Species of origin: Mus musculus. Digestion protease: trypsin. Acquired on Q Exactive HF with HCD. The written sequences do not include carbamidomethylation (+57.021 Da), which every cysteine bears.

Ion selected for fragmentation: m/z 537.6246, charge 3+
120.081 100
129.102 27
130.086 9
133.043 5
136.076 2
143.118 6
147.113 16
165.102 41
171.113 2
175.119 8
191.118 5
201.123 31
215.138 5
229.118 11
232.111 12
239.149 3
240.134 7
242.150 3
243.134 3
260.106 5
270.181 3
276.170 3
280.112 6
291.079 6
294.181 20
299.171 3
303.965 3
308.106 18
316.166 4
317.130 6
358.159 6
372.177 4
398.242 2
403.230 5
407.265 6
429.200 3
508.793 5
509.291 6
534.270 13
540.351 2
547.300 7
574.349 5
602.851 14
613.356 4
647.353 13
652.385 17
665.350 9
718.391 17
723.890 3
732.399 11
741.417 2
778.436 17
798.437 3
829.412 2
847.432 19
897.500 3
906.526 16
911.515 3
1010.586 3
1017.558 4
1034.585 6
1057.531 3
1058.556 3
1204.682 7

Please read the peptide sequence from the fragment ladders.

The precursor at m/z 537.6246 with charge 3+ has a neutral mass of 1609.852 Da.

y series (read from the C-terminus; start 19.018, water plus a proton):
y1 147.113: +128.095 = K
y2 294.181: +147.068 = F
y3 407.265: +113.084 = L/I
y5 665.350: +258.085 = possibly E + E
y6 778.436: +113.086 = L/I
y7 906.526: +128.090 = K
y8 1034.585: +128.059 = Q
y10 1204.682: +170.097 = a mass that would fit A + V, or G + L/I
Remainder from the last y ion to MH+: 406.18 = a gap, left open

Combined: (406.18 Da)(170.097 Da)QKL(258.085 Da)LFK. These steps give only the mass of each gap. L stands for leucine or isoleucine, which have the same mass.

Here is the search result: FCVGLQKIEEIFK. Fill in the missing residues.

- FC[Carbamidomethyl]V: calculated 406.167, observed 406.18
- GL: calculated 170.106, observed 170.097
- EE: calculated 258.085, observed 258.085
Its calculated mass is 1609.854 Da, and the precursor gives 1609.852.

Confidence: secure, 99%
Fragment assignments: 147.113: y(1) +K | 294.181: y(2) +F | 407.265: y(3) +I | 665.350: y(5) +EE | 778.436: y(6) +I | 906.526: y(7) +K | 1034.585: y(8) +Q | 1204.682: y(10) +GL | 602.851: y(10)++ | 652.385: y(11)++ +V | 732.399: y(12)++ +C | 308.106: b(2) +FC | 129.102: y(1)-H2O | 130.086: y(1)-NH3 | 276.170: y(2)-H2O | 1017.558: y(8)-NH3 | 508.793: y(8)-H2O++ | 509.291: y(8)-NH3++ | 280.112: a(2) | 143.118: internal-GL-CO | 171.113: internal-GL | 215.138: internal-IE-CO | 232.111: internal-CV-CO | 242.150: internal-LQ | 243.134: internal-IE | 260.106: internal-CV | 270.181: internal-VGL | 299.171: internal-GLQ | 317.130: internal-CVG | 372.177: internal-IEE | 398.242: internal-VGLQ | 120.081: imm F | 133.043: imm C(cam)
Probable co-eluting peptide: DLEALMLDR (2+), giving 175.119: y(1) | 229.118: b(2) | 358.159: b(3) | 403.230: y(3) | 429.200: b(4) | 534.270: y(4) | 647.353: y(5) | 718.391: y(6) | 847.432: y(7)